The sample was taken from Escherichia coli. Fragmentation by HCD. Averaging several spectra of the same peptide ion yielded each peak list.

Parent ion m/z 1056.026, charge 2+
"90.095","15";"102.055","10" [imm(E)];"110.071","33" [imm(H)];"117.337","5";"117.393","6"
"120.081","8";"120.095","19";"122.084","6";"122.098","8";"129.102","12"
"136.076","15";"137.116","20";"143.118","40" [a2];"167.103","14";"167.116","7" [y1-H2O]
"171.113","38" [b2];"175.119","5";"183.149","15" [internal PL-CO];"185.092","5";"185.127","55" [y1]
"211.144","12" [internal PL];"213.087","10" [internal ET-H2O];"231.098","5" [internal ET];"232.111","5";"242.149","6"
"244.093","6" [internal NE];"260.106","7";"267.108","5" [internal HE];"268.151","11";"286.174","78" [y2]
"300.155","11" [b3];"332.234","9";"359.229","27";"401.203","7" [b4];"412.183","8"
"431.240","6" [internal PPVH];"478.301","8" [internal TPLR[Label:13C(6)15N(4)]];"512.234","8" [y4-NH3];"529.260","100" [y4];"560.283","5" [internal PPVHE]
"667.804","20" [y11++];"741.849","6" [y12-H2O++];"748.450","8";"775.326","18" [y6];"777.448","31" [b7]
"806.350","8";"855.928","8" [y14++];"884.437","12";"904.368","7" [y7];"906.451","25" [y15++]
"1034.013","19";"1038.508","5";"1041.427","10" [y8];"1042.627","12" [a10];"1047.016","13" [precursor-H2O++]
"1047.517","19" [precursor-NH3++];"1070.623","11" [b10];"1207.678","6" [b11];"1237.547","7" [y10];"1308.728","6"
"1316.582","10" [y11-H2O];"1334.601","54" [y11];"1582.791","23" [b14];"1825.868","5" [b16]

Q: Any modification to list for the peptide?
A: Yes. Reportable: a heavy SILAC label on R7 and a heavy SILAC label on R18.

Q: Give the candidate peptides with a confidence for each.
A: GLETPLR[Label:13C(6)15N(4)]PPVHEMDNETR[Label:13C(6)15N(4)]
Assignment confidence: 99%
Also possible: none in contention

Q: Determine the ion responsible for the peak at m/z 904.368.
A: The ion at m/z 904.368 is y7, corresponding to the last 7 residues (EMDNETR), charge 1+.

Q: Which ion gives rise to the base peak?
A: The signal at m/z 529.260 corresponds to y4, namely the last 4 residues (NETR), charge 1+.

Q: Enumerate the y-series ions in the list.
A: y1, y2, y4, y6, y7, y8, y10, y11, y14 and y15.